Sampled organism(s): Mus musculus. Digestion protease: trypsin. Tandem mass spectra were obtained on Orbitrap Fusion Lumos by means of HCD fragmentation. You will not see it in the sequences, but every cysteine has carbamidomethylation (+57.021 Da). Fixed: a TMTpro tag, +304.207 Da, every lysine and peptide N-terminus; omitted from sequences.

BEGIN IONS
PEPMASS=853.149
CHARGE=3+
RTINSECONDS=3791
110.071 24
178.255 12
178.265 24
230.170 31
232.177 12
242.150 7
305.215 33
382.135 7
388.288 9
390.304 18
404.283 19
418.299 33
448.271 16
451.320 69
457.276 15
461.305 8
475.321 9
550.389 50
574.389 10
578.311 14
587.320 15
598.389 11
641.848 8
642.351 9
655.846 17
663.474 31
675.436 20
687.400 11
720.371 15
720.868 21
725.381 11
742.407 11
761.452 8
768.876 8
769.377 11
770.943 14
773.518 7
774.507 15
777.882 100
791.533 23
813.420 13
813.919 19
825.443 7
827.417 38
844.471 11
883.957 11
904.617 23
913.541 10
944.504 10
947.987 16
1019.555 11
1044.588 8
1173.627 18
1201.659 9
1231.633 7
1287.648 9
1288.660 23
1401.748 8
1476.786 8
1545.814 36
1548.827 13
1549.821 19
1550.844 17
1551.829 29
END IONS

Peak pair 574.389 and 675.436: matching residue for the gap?
Measured gap 101.047 versus residue mass 101.048: a match to threonine (T).

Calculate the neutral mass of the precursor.
2556.425 Da, found by subtracting 1.00728 from the m/z and multiplying the difference by 3.

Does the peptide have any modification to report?
Negative.

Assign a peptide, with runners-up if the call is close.
VGLTHTMEHEDVIQIVK [99%]

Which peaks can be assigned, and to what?
777.882: b11++ | 451.320: y1 | 550.389: y2 | 827.417: b12++ | 305.215: whole tag | 663.474: y3 | 110.071: immonium H | 904.617: y5 | 791.533: y4 | 720.868: b10++ 13C | 675.436: b4 | 404.283: b1 | 1173.627: b8 | 655.846: b9++ | 947.987: b14++ | 448.271: b6-H2O++ | 720.371: b10++ | 457.276: b6++ | 587.320: b8++ | 774.507: y4-NH3 | 578.311: b8-H2O++ | 883.957: b13++ | 769.377: b11-H2O++ 13C | 913.541: b6 | 574.389: b3 | 768.876: b11-H2O++ | 461.305: b2 | 1044.588: b7 | 773.518: y4-H2O | 242.150: internal-IQ | 382.135: internal-HED

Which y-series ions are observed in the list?
y1, y2, y3, y4 and y5.

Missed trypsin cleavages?
No.